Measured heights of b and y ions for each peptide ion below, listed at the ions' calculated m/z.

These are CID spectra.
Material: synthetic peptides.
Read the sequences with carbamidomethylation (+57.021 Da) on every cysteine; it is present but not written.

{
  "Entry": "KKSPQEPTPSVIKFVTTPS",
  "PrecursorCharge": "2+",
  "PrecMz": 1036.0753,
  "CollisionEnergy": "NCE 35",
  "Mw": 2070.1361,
  "mz": [304.150, 344.229, 405.198, 441.282, 496.295, 497.272, 504.266, 569.341, 588.337, 590.322, 638.861, 651.335, 687.387, 698.383, 710.912, 779.430, 784.446, 795.436, 833.980, 864.464, 884.504, 892.514, 896.484, 907.980, 935.028, 972.028, 983.554, 991.582, 993.536, 1078.614, 1080.568, 1175.667, 1179.637, 1276.715, 1292.721, 1373.767, 1420.816, 1502.810, 1567.884, 1630.869, 1666.953, 1727.921, 1768.000, 1814.953, 1869.048, 1943.048, 1966.101],
  "intensity": [1, 1, 1, 1, 1, 1, 1, 1, 1, 1, 1, 1, 1, 6, 1, 2, 3, 1, 19, 1, 12, 1, 3, 4, 100, 2, 9, 1, 1, 1, 1, 2, 2, 1, 4, 4, 3, 1, 1, 1, 2, 1, 1, 1, 1, 1, 1],
  "annotation": ["y3", "b3", "y4", "b4", "y9 2+", "b9 2+", "y5", "b5", "y11 2+", "b11 2+", "y12 2+", "y6", "y13 2+", "b6", "b13 2+", "y7", "b14 2+", "b7", "b15 2+", "y16 2+", "b16 2+", "y8", "b8", "y17 2+", "b17 2+", "y18 2+", "b18 2+", "y9", "b9", "y10", "b10", "y11", "b11", "y12", "b12", "y13", "b13", "y14", "b14", "y15", "b15", "y16", "b16", "y17", "b17", "y18", "b18"]
}

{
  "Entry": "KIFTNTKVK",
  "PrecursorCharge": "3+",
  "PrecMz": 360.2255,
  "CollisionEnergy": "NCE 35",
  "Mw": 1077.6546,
  "mz": [147.113, 195.131, 238.166, 242.186, 246.181, 295.187, 345.711, 374.276, 389.255, 417.248, 419.245, 466.782, 475.324, 475.787, 490.302, 589.367, 604.345, 690.414, 705.393, 837.483],
  "intensity": [20, 4, 2, 9, 8, 5, 36, 4, 7, 9, 24, 41, 100, 100, 9, 4, 1, 5, 1, 1],
  "annotation": ["y1", "b3 2+", "y4 2+", "b2", "y2", "y5 2+", "y6 2+", "y3", "b3", "b7 2+", "y7 2+", "b8 2+", "y4", "y8 2+", "b4", "y5", "b5", "y6", "b6", "y7"]
}

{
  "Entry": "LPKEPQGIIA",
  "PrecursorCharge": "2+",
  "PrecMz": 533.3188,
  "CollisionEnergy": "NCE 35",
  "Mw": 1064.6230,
  "mz": [203.139, 211.144, 283.171, 316.223, 339.239, 347.200, 373.245, 375.711, 428.250, 432.253, 468.282, 476.777, 501.303, 565.334, 598.356, 693.393, 727.398, 750.414, 855.493, 863.499, 952.546, 976.583],
  "intensity": [34, 5, 1, 2, 9, 2, 3, 7, 23, 83, 16, 100, 21, 4, 10, 11, 6, 9, 14, 100, 8, 5],
  "annotation": ["y2", "b2", "b5 2+", "y3", "b3", "b6 2+", "y4", "b7 2+", "y8 2+", "b8 2+", "b4", "y9 2+", "y5", "b5", "y6", "b6", "y7", "b7", "y8", "b8", "y9", "b9"]
}